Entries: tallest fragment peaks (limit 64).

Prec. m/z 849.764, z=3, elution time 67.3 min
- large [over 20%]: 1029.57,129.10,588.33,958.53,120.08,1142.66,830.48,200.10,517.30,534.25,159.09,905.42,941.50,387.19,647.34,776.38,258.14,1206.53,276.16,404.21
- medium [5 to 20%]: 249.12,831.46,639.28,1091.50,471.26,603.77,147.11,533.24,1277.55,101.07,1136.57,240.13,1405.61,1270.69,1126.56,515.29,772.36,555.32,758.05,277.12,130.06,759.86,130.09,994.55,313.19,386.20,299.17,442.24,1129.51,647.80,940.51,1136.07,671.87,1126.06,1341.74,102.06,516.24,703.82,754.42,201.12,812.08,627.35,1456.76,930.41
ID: FEKELEEWDAQLAQ[Deamidated]KALQEKL
ID confidence: 80%
Lower-ranked matches: FEKELEEWDAQLAQKALQEKL with an M+1 precursor (10%)
Precursor neutral mass: 2546.270 Da
Marked peaks (top candidate): 517.30 y4; 277.12 b2; 534.25 b4; 647.34 b5; 776.38 b6; 905.42 b7; 1091.50 b8; 1206.53 b9; 603.77 b9^2; 1277.55 b10; 639.28 b10^2; 1405.61 b11; 759.86 b12^2; 627.35 y11-17^2; 516.24 b4-18; 249.12 a2; 313.19 int(AQL); 386.20 int(QEK); 387.19 int(EKE); 101.07 immonium Q; 102.06 immonium E; 120.08 immonium F; 159.09 immonium W

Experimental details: Sample origin: Homo sapiens. Sample conditions: extract: diGly (K-epsilon-GG) ubiquitin remnant enrichment; method: triplex SILAC (light/medium/heavy), basic reversed-phase fractionation, Q Exactive; silac mix: light DMSO, medium lenalidomide 1 uM, heavy lenalidomide 10 uM; fraction: 6. Precursors were fragmented using HCD.